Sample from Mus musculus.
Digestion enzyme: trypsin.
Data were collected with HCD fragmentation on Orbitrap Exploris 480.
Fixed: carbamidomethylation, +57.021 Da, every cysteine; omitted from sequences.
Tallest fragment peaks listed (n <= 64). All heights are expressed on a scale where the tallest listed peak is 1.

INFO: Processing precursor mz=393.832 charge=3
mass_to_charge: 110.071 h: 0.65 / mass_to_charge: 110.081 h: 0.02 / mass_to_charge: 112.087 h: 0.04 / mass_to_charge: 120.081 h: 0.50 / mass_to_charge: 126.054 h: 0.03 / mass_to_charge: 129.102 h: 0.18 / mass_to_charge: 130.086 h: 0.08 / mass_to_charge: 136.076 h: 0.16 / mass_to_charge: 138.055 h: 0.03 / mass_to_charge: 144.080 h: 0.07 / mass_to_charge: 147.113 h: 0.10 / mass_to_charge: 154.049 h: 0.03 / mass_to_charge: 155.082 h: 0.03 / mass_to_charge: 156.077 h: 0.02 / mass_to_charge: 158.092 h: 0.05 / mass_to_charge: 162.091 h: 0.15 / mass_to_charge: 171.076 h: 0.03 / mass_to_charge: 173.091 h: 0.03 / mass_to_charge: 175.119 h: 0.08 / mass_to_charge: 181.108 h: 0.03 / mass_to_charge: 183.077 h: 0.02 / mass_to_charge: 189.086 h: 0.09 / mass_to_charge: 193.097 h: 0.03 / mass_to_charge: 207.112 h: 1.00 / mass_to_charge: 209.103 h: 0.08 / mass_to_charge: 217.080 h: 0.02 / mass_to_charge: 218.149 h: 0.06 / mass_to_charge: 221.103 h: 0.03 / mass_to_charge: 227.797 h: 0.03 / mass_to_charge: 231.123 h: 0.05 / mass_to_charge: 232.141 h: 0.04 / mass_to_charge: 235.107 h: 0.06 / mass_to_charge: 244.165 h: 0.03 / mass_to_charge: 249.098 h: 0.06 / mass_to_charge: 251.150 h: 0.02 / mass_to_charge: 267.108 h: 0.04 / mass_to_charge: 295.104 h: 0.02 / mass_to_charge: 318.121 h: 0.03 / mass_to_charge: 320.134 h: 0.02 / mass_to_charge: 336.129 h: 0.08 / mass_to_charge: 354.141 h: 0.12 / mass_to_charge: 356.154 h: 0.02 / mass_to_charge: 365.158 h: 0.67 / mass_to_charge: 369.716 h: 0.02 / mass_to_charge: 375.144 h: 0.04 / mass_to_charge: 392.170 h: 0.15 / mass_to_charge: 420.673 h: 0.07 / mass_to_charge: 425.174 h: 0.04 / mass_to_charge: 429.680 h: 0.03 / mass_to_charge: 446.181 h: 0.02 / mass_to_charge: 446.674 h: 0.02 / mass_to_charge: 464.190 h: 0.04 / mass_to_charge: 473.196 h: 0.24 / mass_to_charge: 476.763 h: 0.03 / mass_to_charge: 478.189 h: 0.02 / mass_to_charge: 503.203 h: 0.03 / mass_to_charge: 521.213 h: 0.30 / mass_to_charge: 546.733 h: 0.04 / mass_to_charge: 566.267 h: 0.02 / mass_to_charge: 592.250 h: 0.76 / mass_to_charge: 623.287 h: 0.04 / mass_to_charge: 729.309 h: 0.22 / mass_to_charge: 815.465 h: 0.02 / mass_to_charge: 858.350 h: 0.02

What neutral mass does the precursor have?
Neutral mass: 1178.474 Da; formula: (m/z − 1.00728) × 3.

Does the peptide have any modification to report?
No reportable modification.

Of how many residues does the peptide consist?
10 residues long.

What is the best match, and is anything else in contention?
1) SFSEHAECGR (firm)

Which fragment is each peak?
110.071 [imm. H], 112.087 [imm. R-NH3], 120.081 [imm. F], 158.092 [y1-NH3], 175.119 [y1], 181.108 [int. HA-CO], 189.086 [int. SE-CO], 207.112 [a2], 209.103 [int. HA], 217.080 [int. SE], 232.141 [y2], 235.107 [b2], 249.098 [int. EH-H2O], 267.108 [int. EH], 336.129 [int. SEH-H2O], 354.141 [int. SEH], 356.154 [y6-H2O++], 365.158 [y6++], 375.144 [y3-NH3], 392.170 [y3], 420.673 [y7-H2O++], 425.174 [int. SEHA], 429.680 [y7++], 464.190 [y8-H2O++], 473.196 [y8++], 503.203 [y4-H2O], 521.213 [y4], 546.733 [y9++], 592.250 [y5], 729.309 [y6], 858.350 [y7]

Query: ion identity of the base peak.
Ion a2 is the peak at m/z 207.112: the first 2 residues (SF), charge 1+, minus CO.

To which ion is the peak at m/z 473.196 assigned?
Peak at m/z 473.196, assigned y8++: the last 8 residues (SEHAECGR), charge 2+.

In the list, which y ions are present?
y1, y2, y3, y4, y5, y6, y7, y8 and y9.